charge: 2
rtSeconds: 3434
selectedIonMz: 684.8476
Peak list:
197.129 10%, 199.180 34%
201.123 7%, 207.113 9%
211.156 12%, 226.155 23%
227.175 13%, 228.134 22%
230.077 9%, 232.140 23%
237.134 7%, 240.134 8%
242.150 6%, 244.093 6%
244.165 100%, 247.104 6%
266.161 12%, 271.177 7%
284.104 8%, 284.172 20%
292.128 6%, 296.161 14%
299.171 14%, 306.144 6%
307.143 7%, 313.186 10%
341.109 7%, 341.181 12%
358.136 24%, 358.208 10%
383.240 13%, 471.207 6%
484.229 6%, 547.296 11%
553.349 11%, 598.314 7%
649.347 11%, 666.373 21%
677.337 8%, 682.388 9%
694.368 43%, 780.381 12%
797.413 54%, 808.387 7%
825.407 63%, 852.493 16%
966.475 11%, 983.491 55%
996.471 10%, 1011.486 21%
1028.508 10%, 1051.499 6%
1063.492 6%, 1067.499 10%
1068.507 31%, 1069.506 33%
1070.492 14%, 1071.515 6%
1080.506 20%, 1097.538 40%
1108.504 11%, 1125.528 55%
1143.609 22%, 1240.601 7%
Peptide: RVSFGFMWNPK [very strong, 99%]
Modified residues: none
Explained intensity: 48%
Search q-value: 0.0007
Residues the ladder does not order: R1-G5, P10-K11
Labelled peaks: 226.16: y2-H2O | 244.17: y2 | 292.13: internal SFG | 341.18: y3-NH3 | 358.21: y3 | 547.30: b5 | 666.37: a6 | 677.34: b6-NH3 | 694.37: b6 | 797.41: a7 | 808.39: b7-NH3 | 825.41: b7 | 983.49: a8 | 1011.49: b8 | 1097.54: a9 | 1108.50: b9-NH3 | 1125.53: b9

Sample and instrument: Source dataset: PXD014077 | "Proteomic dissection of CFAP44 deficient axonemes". The sample originates from Leishmania mexicana MHOM/GT/2001/U1103. Experimental condition: strain: MHOM/GT/2001/U1103 Cas9 T7; material: flagellar skeletons (axonemes) of promastigotes; genotype: parental (Cas9 T7); extract: detergent- and salt-insoluble flagellar skeleton fraction. Digested with trypsin. Peptides were fragmented with HCD and the spectra were recorded on Q Exactive.